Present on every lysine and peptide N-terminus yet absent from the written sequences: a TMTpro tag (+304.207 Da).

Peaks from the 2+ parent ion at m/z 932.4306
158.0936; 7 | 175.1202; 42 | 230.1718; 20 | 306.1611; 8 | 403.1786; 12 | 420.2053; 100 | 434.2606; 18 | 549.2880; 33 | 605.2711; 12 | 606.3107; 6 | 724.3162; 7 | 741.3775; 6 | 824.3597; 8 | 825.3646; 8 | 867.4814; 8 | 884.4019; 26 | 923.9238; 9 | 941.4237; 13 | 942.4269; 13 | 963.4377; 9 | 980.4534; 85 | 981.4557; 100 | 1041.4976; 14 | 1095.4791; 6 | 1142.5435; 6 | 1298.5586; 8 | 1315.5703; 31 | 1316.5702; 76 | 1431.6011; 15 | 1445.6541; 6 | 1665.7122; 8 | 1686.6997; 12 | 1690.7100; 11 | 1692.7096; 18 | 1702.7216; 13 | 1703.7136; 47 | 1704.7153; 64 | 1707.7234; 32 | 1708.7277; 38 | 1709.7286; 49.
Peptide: EDGYDGVTSTDNMR
Confidence: 99%
Share of listed intensity explained: 51%
Backbone bonds with an ion: 10 of 13
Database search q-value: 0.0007
Protein: Transmembrane protein 106B (Tmem106b, Q80X71)
Peak annotations: 981.4557 = y9 13C; 420.2053 = y3; 980.4534 = y9; 175.1202 = y1; 549.2880 = b2; 1315.5703 = y12; 884.4019 = b5; 434.2606 = b1; 942.4269 = b6 13C; 941.4237 = b6; 403.1786 = y3-NH3; 825.3646 = y7 13C; 306.1611 = y2; 824.3597 = y7; 158.0936 = y1-NH3; 1095.4791 = y10; 606.3107 = b3

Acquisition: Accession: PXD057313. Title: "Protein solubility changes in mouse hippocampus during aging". Organism: Mus musculus. Experimental condition: run type: fraction series; material: hippocampus; fraction: 7. enzyme=trypsin. These are HCD spectra acquired on Orbitrap Exploris 480.